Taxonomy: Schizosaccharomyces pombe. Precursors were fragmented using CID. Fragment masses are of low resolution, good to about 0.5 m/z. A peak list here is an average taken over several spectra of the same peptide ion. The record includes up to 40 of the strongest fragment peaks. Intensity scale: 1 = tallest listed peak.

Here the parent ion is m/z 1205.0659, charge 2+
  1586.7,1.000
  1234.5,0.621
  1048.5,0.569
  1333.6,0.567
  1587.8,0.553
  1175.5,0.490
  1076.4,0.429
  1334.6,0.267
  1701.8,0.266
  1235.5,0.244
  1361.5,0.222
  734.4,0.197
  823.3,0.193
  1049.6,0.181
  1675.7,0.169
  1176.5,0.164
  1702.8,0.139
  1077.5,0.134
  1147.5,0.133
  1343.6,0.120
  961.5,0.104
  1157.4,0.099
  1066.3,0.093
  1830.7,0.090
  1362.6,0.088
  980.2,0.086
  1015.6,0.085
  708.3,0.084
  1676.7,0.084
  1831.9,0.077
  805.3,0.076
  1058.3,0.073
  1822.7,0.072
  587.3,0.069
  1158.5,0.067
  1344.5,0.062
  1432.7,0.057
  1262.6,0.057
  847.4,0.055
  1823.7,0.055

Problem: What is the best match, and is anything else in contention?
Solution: DYTAQEDPGVVSVSNIFNYYK, 99%

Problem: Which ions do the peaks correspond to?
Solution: 587.3 [y4], 734.4 [y5 +F], 847.4 [y6 +I], 961.5 [y7 +N], 1048.5 [y8 +S], 1147.5 [y9 +V], 1234.5 [y10 +S], 1333.6 [y11 +V], 1432.7 [y12 +V], 1586.7 [y14 +PG], 1701.8 [y15 +D], 1830.7 [y16 +E], 980.2 [y17++ +Q], 1015.6 [y18++ +A], 1066.3 [y19++ +T], 708.3 [b6], 823.3 [b7 +D], 1076.4 [b10 +PGV], 1175.5 [b11 +V], 1262.6 [b12 +S], 1361.5 [b13 +V], 1675.7 [b16 +SNI], 1822.7 [b17 +F], 805.3 [b7-H2O], 1058.3 [b10-H2O], 1157.4 [b11-H2O], 1343.6 [b13-H2O], 1049.6 [y8 iso1], 1077.5 [b10 iso1], 1176.5 [b11 iso1], 1235.5 [y10 iso1], 1334.6 [y11 iso1], 1362.6 [b13 iso1], 1587.8 [y14 iso1], 1676.7 [b16 iso1], 1702.8 [y15 iso1], 1823.7 [b17 iso1]

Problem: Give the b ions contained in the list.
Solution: b6, b7, b10, b11, b12, b13, b16 and b17.

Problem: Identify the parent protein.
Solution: Transaldolase (tal1, O42700), residues 193 to 213.

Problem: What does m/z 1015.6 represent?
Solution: Peak at m/z 1015.6, assigned y18++: the last 18 residues (AQEDPGVVSVSNIFNYYK), charge 2+.